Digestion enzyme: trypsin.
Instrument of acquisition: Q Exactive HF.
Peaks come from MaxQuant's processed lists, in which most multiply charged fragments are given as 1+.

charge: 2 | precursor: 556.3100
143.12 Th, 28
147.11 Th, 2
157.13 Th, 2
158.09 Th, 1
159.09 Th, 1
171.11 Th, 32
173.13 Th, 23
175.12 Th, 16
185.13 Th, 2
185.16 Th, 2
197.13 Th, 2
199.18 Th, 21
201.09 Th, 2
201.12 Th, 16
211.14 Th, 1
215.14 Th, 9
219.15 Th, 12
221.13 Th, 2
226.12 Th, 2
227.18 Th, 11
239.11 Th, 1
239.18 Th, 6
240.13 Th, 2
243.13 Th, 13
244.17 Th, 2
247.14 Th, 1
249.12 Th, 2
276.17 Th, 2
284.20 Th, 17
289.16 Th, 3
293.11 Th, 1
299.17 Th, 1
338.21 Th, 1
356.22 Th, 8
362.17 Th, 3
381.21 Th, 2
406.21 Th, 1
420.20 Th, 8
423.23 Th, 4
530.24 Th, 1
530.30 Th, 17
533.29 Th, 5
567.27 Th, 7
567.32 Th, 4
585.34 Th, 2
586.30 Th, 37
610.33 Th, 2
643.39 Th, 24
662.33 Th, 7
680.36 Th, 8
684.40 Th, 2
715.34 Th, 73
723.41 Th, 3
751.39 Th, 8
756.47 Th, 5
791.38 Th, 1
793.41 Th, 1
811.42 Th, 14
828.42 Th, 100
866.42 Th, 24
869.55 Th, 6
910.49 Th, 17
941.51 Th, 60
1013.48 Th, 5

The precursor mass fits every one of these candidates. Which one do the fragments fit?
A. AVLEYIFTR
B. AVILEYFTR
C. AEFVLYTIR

B fits best. Ion types: b and y; matched: 7 for A, 9 for B and 2 for C.

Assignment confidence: 0.99
Ions assigned: y1 175.12, y2 276.17, y3 423.23, y4 586.30, y5 715.34, y6 828.42, y7 941.51, b2 171.11, b3 284.20, y1-NH3 158.09, y3-NH3 406.21, a2 143.12, internal-IL-CO 199.18, internal-LE-CO 215.14, internal-FT-CO 221.13, internal-IL 227.18, internal-LE 243.13, internal-FT 249.12, internal-EY 293.11, internal-ILE-H2O 338.21, internal-ILE 356.22